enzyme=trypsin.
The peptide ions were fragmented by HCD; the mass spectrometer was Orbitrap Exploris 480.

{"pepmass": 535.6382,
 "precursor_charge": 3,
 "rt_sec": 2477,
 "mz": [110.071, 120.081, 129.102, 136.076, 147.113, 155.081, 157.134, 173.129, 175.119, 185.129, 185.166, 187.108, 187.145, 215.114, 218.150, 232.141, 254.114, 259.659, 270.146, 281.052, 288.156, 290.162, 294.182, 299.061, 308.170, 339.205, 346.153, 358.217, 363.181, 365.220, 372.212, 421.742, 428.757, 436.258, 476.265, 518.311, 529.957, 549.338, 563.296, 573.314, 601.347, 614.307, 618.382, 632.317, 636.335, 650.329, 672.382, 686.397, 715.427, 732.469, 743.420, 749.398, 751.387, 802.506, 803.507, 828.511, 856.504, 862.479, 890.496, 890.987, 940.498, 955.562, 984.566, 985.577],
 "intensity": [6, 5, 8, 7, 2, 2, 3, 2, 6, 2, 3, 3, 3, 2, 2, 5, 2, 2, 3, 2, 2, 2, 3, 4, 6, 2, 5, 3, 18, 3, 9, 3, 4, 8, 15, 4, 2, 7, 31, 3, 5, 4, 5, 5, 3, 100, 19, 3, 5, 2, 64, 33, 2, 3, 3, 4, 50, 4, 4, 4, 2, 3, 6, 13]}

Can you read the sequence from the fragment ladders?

Precursor m/z 535.6382, charge 3+, neutral mass 1603.893 Da.

Series: y; read from: C-terminus; start: water plus a proton (19.018):
y1 175.119: +156.101 = R
y2 232.141: +57.022 = G
y3 363.181: +131.040 = M
y4 476.265: +113.084 = L/I
y5 563.296: +87.031 = S
y6 650.329: +87.033 = S
y7 749.398: +99.069 = V
y8 862.479: +113.081 = L/I
Step from the last y ion to MH+: 742.42 = unidentified residues

The b ions, taken from the N-terminus, build up from a proton (1.007):
b? 308.170: +307.163 = unidentified residues
b? 601.347: +293.177 = a gap that fits H + R (order open)
b? 672.382: +71.035 = A
b? 743.420: +71.038 = A
b? 856.504: +113.084 = L/I

Combined: {307.163}{293.177}AALVSSLMGR. These steps give only the mass of each gap. Read L as L or I.

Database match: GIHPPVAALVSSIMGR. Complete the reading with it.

GIH accounts for the 307.163 gap (calc. 307.164).
PPV accounts for the 293.177 gap (calc. 293.174).
The peptide's calculated mass is 1603.887 Da.

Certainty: 99%
Fragment ions: 110.071 H immonium, 157.134 internal AL-CO, 175.119 y1, 185.129 internal AL, 187.108 internal VS, 215.114 y2-NH3, 232.141 y2, 270.146 internal SSI-H2O, 288.156 internal SSI, 290.162 b3-H2O, 294.182 internal PPV, 308.170 b3, 339.205 internal PVAA, 346.153 y3-NH3, 363.181 y3, 365.220 internal PPVA, 372.212 b8++, 428.757 b9++, 436.258 internal PPVAA, 476.265 y4, 529.957 prec-NH3+++, 549.338 internal PPVAAL, 563.296 y5, 601.347 b6, 632.317 y6-H2O, 650.329 y6, 672.382 b7, 715.427 a8, 743.420 b8, 749.398 y7, 828.511 a9, 856.504 b9, 862.479 y8